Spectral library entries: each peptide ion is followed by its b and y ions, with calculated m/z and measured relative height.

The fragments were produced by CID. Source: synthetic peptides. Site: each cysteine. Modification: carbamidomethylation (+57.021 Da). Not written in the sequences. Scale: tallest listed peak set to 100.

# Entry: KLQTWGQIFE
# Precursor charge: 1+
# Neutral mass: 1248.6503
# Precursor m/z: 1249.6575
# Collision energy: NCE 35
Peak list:
• 471.293 — 2.0 b4
• 657.372 — 16.0 b5
• 714.393 — 12.0 b6
• 779.372 — 6.0 y6
• 842.452 — 27.0 b7
• 880.420 — 6.0 y7
• 955.536 — 100.0 b8
• 1008.479 — 4.0 y8
• 1102.604 — 84.0 b9
• 1121.563 — 4.0 y9
$$$$

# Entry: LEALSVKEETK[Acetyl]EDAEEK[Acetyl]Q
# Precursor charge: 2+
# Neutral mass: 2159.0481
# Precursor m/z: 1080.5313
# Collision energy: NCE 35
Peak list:
• 314.171 — 2.0 b3
• 317.182 — 9.0 y2
• 427.255 — 2.0 b4
• 446.225 — 10.0 y3
• 500.271 — 5.0 b9^2+
• 514.287 — 3.0 b5
• 550.795 — 1.0 b10^2+
• 575.267 — 9.0 y4
• 613.356 — 6.0 b6
• 646.304 — 11.0 y5
• 700.369 — 1.0 b12^2+
• 710.310 — 1.0 y11^2+
• 741.451 — 2.0 b7
• 761.331 — 8.0 y6
• 793.401 — 9.0 b14^2+
• 857.923 — 9.0 b15^2+
• 867.407 — 4.0 y14^2+
• 870.493 — 4.0 b8
• 890.374 — 18.0 y7
• 922.444 — 15.0 b16^2+
• 923.949 — 2.0 y15^2+
• 959.468 — 3.0 y16^2+
• 999.536 — 12.0 b9
• 1007.497 — 100.0 b17^2+
• 1023.989 — 3.0 y17^2+
• 1060.479 — 6.0 y8
• 1100.583 — 3.0 b10
• 1161.527 — 8.0 y9
• 1270.689 — 36.0 b11
• 1290.570 — 5.0 y10
• 1399.731 — 46.0 b12
• 1419.612 — 3.0 y11
• 1514.758 — 39.0 b13
• 1547.707 — 24.0 y12
• 1585.796 — 45.0 b14
• 1646.776 — 4.0 y13
• 1714.838 — 66.0 b15
• 1733.808 — 6.0 y14
• 1843.881 — 46.0 b16
$$$$

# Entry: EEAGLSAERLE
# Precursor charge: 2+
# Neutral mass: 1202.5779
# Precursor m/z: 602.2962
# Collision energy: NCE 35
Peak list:
• 259.092 — 3.0 b2
• 261.145 — 6.0 y2
• 330.130 — 2.0 b3
• 387.151 — 1.0 b4
• 417.246 — 15.0 y3
• 437.735 — 4.0 y8^2+
• 472.228 — 7.0 b9^2+
• 473.254 — 8.0 y9^2+
• 500.235 — 11.0 b5
• 528.770 — 10.0 b10^2+
• 537.775 — 2.0 y10^2+
• 546.288 — 24.0 y4
• 587.267 — 4.0 b6
• 617.325 — 37.0 y5
• 658.304 — 3.0 b7
• 704.357 — 100.0 y6
• 787.347 — 4.0 b8
• 817.441 — 8.0 y7
• 874.463 — 18.0 y8
• 943.448 — 7.0 b9
• 945.500 — 14.0 y9
• 1056.532 — 5.0 b10
$$$$

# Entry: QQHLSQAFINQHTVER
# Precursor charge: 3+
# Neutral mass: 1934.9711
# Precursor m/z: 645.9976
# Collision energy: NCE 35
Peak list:
• 304.162 — 4.0 y2
• 321.172 — 4.0 y5^2+
• 403.230 — 8.0 y3
• 442.223 — 20.0 y7^2+
• 498.765 — 12.0 y8^2+
• 504.278 — 28.0 y4
• 572.299 — 16.0 y9^2+
• 607.817 — 12.0 y10^2+
• 641.337 — 16.0 y5
• 671.847 — 8.0 y11^2+
• 715.363 — 100.0 y12^2+
• 716.858 — 32.0 b12^2+
• 769.395 — 16.0 y6
• 771.905 — 48.0 y13^2+
• 840.434 — 84.0 y14^2+
• 881.437 — 4.0 b15^2+
• 883.438 — 40.0 y7
• 996.522 — 12.0 y8
$$$$